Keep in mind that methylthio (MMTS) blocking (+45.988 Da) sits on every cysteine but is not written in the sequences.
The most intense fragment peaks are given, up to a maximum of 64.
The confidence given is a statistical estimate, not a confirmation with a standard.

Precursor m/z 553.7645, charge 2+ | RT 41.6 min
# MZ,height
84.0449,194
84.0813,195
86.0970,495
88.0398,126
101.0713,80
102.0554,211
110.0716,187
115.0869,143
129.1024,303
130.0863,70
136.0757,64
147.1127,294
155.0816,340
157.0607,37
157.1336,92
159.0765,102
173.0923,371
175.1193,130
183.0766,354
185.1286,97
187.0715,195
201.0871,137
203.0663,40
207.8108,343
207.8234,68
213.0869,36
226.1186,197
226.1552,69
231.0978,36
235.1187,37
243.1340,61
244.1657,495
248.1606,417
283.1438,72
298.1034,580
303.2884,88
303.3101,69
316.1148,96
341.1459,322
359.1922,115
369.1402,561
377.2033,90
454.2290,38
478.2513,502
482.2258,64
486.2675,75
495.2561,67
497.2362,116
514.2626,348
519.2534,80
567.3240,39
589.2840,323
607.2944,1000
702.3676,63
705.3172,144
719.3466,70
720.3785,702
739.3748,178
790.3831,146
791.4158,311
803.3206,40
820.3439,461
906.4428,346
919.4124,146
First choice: EADALETETK, 99%
Calculated monoisotopic mass: 1105.5139 Da
Precursor error: +0.5 ppm
Intensity explained: 64%
Bonds covered: 8 of 9
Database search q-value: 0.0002
Protein match: Pleckstrin homology-like domain family B member 1 (Phldb1, Q6PDH0)
Residues: 799-808
Species: Mus musculus
Order taken from the database: E1-A2
Annotation:
84.0449	Imm-E-18
84.0813	Imm-K-17
86.0970	Imm-L/I
88.0398	Imm-D
102.0554	a1
129.1024	y1-18
130.0863	y1-17
147.1127	y1
157.1336	int AL-28
159.0765	int AD-28
173.0923	a2
183.0766	b2-18
185.1286	int AL
187.0715	int AD
201.0871	b2
213.0869	int ET-18
231.0978	int ET
243.1340	int LE
248.1606	y2
298.1034	b3-18
316.1148	b3
359.1922	y3-18
369.1402	b4-18
377.2033	y3
478.2513	y4
482.2258	b5-18
589.2840	y5-18
607.2944	y5
702.3676	y6-18
720.3785	y6
791.4158	y7
906.4428	y8

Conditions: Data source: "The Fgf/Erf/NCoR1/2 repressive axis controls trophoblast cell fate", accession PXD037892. The sample was sourced from Mus musculus. Conditions of this sample: strain: TSGFP trophoblast stem cell line; material: trophoblast stem cells; genotype: Tbl1x-3xFlag overexpression; treatment: PD0325901; dose: 3 µM; extract: anti-FLAG co-immunoprecipitation of nuclear extract, on-bead digest; method: Q Exactive HF. Digest: trypsin. Which fragmentation method? HCD.